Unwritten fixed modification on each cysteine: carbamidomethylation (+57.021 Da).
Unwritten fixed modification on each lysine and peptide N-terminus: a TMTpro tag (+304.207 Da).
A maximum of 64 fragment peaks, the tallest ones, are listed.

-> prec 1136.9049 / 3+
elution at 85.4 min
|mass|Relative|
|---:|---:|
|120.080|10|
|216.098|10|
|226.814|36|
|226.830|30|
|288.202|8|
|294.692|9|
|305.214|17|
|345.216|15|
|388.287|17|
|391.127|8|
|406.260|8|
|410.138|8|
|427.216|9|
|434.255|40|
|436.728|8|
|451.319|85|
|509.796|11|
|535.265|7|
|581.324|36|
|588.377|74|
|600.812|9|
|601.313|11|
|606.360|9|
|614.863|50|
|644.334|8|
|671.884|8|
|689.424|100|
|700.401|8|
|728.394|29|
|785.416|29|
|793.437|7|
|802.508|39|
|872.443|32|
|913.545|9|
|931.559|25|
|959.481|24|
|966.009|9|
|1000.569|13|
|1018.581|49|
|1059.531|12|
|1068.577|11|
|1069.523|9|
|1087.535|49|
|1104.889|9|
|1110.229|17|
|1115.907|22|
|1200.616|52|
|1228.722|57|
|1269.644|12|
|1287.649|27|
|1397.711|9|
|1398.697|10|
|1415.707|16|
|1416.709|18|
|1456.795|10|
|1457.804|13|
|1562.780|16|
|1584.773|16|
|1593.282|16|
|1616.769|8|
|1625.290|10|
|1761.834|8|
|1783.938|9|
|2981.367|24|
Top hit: EFFGSSQLSQFM[Oxidation]DQNNPLSEITHK
Confidence in the match: 0.99
PTMs: oxidation on M12
Elemental formula: C138[13C]14H232N34[15N]4O48S
Precursor mass error: -0.7 ppm
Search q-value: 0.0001
Measured neutral mass: 3407.693 Da
Fragment ions: 451.32 [y_1 +K]; 588.38 [y_2 +H]; 294.69 [y_2^2]; 689.42 [y_3 +T]; 345.22 [y_3^2]; 802.51 [y_4 +I]; 931.56 [y_5 +E]; 1018.58 [y_6 +S]; 509.80 [y_6^2]; 1228.72 [y_8 +PL]; 614.86 [y_8^2]; 671.88 [y_9^2 +N]; 1456.80 [y_10 +N]; 434.26 [b_1 +E]; 581.32 [b_2 +F]; 728.39 [b_3 +F]; 785.42 [b_4 +G]; 872.44 [b_5 +S]; 959.48 [b_6 +S]; 1087.54 [b_7 +Q]; 1200.62 [b_8 +L]; 1287.65 [b_9 +S]; 1415.71 [b_10 +Q]; 1562.78 [b_11 +F]; 913.55 [y_5-18]; 1000.57 [y_6-18]; 1069.52 [b_7-18]; 1269.64 [b_9-18]; 406.26 [a_1]; 700.40 [a_3]; 216.10 [internal SQ]; 391.13 [internal M[Oxidation]DQ]; 410.14 [internal FM[Oxidation]D]; 427.22 [internal PLSE]; 120.08 [imm F]; 305.21 [intact tag]; 1416.71 [b_10 M+1]; 1457.80 [y_10 M+1]

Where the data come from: Digestion enzyme: trypsin. Recorded on Orbitrap Fusion Lumos.